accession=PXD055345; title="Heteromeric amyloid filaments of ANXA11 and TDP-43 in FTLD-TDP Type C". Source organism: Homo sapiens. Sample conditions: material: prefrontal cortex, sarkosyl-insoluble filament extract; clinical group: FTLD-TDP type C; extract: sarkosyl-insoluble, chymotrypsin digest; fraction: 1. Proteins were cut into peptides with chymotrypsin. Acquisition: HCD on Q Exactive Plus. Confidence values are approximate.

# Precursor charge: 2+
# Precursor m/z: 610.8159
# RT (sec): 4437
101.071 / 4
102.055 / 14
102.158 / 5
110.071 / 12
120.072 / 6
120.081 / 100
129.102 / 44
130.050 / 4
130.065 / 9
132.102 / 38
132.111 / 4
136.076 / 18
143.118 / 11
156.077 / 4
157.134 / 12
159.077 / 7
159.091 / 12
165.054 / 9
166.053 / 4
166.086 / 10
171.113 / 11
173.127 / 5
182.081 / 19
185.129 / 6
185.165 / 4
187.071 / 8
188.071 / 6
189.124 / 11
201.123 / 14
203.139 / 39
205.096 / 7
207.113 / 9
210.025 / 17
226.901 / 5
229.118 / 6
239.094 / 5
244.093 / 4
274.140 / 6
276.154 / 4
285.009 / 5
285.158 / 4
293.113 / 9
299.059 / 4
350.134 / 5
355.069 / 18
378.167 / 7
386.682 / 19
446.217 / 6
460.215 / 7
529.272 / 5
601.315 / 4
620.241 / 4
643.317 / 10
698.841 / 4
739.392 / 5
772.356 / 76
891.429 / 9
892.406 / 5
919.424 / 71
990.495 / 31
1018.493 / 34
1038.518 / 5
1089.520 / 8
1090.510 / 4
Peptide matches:
  RTAAENEFVAL (65%)
  RATAENEFVAL (25%)
More than one sequence is compatible with the scan.
Measured neutral mass: 1219.617 Da
Fragment annotation for the first candidate: 132.102 -> y1, 203.139 -> y2, 529.272 -> b5, 643.317 -> b6, 772.356 -> b7, 386.682 -> b7(2+), 919.424 -> b8, 460.215 -> b8(2+), 1018.493 -> b9, 1089.520 -> b10, 185.129 -> y2-18, 378.167 -> b7-17(2+), 891.429 -> a8, 990.495 -> a9, 143.118 -> int. VA-28, 171.113 -> int. VA, 244.093 -> int. EN, 102.055 -> immonium E, 120.081 -> immonium F